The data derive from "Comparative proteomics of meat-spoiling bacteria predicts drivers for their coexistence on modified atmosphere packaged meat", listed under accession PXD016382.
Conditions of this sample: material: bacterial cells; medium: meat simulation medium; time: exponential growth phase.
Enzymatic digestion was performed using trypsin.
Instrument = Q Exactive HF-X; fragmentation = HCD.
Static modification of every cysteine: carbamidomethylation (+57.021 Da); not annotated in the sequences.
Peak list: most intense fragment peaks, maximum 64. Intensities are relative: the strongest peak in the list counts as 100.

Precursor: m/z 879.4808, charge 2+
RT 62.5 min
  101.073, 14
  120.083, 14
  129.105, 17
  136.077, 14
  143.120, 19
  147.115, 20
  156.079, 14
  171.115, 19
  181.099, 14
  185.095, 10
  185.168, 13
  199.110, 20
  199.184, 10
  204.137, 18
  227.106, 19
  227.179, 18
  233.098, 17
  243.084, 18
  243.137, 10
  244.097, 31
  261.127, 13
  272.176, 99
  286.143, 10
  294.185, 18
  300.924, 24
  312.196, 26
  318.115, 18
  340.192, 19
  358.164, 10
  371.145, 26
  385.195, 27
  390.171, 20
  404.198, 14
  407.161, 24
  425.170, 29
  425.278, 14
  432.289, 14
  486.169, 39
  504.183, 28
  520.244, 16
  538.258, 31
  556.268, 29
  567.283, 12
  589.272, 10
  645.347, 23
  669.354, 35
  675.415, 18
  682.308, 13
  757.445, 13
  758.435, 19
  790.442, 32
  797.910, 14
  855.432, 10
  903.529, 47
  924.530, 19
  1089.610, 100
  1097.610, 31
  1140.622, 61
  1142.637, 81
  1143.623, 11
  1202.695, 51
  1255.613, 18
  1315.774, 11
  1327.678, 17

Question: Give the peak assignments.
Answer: 147.115 y1, 432.289 y4, 675.415 y7, 790.442 y8, 903.529 y9, 1089.610 y10, 1202.695 y11, 1315.774 y12, 757.445 y14^2+, 556.268 b5, 669.354 b6, 855.432 b7, 129.105 y1-18, 425.170 b4-18, 538.258 b5-18, 294.185 int PTL-18, 312.196 int PTL

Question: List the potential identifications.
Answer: EDPTLLWIN[+0.9840]SGVATLK 99%

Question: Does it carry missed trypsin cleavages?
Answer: No.

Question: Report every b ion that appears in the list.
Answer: b5, b6 and b7.

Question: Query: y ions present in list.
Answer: y1, y4, y7, y8, y9, y10, y11, y12 and y14.